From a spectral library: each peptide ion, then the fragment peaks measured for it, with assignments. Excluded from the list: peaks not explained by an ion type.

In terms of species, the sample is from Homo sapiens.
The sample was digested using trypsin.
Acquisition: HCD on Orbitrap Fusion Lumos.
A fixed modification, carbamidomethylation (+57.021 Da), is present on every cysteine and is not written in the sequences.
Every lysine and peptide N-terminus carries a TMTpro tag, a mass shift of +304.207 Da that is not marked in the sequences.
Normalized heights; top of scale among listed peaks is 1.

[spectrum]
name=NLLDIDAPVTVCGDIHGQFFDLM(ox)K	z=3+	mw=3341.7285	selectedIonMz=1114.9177
Ion m/z | abundance | Annotation
:--- | :--- | :---
110.071 | 0.206 | imm. H
305.215 | 0.130 | intact tag
333.086 | 0.155 | internal CGD
419.257 | 0.272 | b1
451.320 | 0.296 | y1
532.342 | 0.310 | b2
534.357 | 0.165 | y2-CH4SO
598.356 | 0.109 | y2
645.426 | 0.283 | b3
647.441 | 0.268 | y3-CH4SO
689.876 | 0.188 | y9-CH4SO^2
711.440 | 0.175 | y3
721.875 | 0.167 | y9^2
760.453 | 0.707 | b4
873.537 | 0.262 | b5
909.537 | 0.111 | y5-CH4SO
988.563 | 0.846 | b6
1056.603 | 0.104 | y6-CH4SO
1059.600 | 1.000 | b7
1093.587 | 0.139 | precursor-CH4SO^3
1241.685 | 0.309 | y8-CH4SO
1255.723 | 0.148 | b9
1305.683 | 0.184 | y8
1306.685 | 0.184 | y8+i
1378.743 | 0.165 | y9-CH4SO
1787.911 | 0.105 | b14
1788.911 | 0.147 | b14+i
Confidence in the match: confident, 99%